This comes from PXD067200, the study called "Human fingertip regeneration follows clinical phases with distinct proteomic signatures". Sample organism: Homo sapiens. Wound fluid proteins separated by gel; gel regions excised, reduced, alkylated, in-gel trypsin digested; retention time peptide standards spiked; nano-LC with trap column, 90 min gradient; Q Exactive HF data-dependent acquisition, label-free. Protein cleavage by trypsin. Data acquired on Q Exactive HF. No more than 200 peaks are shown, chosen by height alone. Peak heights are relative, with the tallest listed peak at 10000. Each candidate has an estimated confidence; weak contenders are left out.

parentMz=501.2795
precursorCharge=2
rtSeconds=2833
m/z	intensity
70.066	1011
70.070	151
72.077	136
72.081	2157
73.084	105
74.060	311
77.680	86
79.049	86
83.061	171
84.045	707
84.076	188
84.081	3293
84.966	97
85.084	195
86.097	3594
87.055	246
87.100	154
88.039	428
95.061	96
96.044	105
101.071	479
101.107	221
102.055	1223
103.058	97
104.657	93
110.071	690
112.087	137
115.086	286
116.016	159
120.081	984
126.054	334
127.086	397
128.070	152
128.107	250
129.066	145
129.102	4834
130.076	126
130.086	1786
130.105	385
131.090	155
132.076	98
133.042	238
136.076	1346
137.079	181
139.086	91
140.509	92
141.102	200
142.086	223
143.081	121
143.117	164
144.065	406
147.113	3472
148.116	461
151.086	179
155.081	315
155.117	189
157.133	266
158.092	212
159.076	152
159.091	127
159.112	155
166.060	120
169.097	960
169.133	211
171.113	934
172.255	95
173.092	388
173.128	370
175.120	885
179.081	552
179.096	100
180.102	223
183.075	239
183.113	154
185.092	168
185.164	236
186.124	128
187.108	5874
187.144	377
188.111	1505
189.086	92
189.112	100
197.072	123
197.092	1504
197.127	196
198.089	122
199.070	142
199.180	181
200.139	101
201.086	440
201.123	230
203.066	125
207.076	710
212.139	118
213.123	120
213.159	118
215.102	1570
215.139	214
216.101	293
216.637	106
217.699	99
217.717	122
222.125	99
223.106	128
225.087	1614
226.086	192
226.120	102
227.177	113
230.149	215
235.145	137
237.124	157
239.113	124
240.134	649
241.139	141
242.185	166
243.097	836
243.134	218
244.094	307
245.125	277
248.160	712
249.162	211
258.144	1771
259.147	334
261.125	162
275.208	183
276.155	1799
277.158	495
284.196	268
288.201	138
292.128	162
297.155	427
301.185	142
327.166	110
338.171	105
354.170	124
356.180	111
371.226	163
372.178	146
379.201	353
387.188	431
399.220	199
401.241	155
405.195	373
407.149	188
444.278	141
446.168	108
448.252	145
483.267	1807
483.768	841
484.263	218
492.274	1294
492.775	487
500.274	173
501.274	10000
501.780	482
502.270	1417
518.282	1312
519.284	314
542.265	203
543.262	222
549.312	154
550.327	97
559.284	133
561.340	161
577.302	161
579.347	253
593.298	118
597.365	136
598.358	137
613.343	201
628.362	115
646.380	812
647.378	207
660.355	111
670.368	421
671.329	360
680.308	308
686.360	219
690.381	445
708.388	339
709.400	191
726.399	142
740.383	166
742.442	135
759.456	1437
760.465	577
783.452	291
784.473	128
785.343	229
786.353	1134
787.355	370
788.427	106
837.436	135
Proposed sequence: (ac)-EALKLEEK
Conf.: 0.70
Observed mass: 1000.544 Da
Assigned peaks: 84.045 is imm E-H2O, 84.081 is imm K-NH3, 85.084 is imm K-NH3 isotope, 86.097 is imm L/I, 87.100 is imm L/I isotope, 101.107 is imm K, 102.055 is imm E, 103.058 is imm E isotope, 129.102 is y1-H2O+, 130.086 is y1-NH3+, 130.105 is y1-H2O+ isotope, 131.090 is y1-NH3+ isotope, 144.065 is a1+, 147.113 is y1+, 148.116 is y1+ isotope, 215.102 is a2+, 225.087 is b2-H2O+, 243.097 is b2+, 258.144 is y2-H2O+, 259.147 is y2-H2O+ isotope, 276.155 is y2+, 277.158 is y2+ isotope, 338.171 is b3-H2O+, 356.180 is b3+, 371.226 is y6-H2O++, 372.178 is internal LEE, 387.188 is y3-H2O+, 405.195 is y3+, 492.274 is prec-H2O++, 492.775 is prec-H2O++ isotope, 500.274 is y4-H2O+, 518.282 is y4+, 519.284 is y4+ isotope, 579.347 is b5-H2O+, 597.365 is b5+, 628.362 is y5-H2O+, 646.380 is y5+, 647.378 is y5+ isotope, 708.388 is b6-H2O+, 726.399 is b6+, 759.456 is y6+, 760.465 is y6+ isotope, 837.436 is b7-H2O+